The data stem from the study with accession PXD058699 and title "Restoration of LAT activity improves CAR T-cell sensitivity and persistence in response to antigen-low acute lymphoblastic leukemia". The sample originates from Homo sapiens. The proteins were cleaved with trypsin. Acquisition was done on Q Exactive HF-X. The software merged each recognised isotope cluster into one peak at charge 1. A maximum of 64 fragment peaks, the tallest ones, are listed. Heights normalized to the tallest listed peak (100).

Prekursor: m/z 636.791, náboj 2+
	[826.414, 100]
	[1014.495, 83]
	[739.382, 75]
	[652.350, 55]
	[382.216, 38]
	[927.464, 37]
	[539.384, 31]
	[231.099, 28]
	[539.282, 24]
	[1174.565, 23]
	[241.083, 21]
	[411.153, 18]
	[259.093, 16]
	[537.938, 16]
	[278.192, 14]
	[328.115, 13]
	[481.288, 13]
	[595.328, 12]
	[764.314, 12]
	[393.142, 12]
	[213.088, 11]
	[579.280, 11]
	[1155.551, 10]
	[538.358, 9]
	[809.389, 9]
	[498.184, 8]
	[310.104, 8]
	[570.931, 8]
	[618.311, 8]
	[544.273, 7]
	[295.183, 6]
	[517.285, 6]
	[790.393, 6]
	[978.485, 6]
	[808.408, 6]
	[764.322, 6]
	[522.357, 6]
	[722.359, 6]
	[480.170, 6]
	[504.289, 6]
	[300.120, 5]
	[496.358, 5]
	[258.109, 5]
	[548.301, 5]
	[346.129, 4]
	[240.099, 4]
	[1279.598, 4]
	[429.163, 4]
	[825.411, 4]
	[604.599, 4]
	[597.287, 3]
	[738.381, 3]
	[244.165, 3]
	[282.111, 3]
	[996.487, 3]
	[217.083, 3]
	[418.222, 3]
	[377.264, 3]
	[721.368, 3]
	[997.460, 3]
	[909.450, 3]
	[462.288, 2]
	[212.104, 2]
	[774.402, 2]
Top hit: EESTSSGNVSNR[Label:13C(6)], probability 0.99
Modified residues: a heavy SILAC label on R12; Elemental formula: C41[13C]6H79N17O24; Calculated monoisotopic mass: 1271.5685 Da; Intensity explained: 62%; Protein's organism: Homo sapiens; Residues the ladder does not order: N11-R12
Peaks accounted for:
  295.183 y2
  382.216 y3
  481.288 y4
  595.328 y5
  652.350 y6
  739.382 y7
  826.414 y8
  927.464 y9
  1014.495 y10
  259.093 b2
  346.129 b3
  721.368 y7-H2O
  722.359 y7-NH3
  808.408 y8-H2O
  809.389 y8-NH3
  909.450 y9-H2O
  996.487 y10-H2O
  997.460 y10-NH3
  241.083 b2-H2O
  328.115 b3-H2O
  429.163 b4-H2O
  231.099 a2
  217.083 ES internal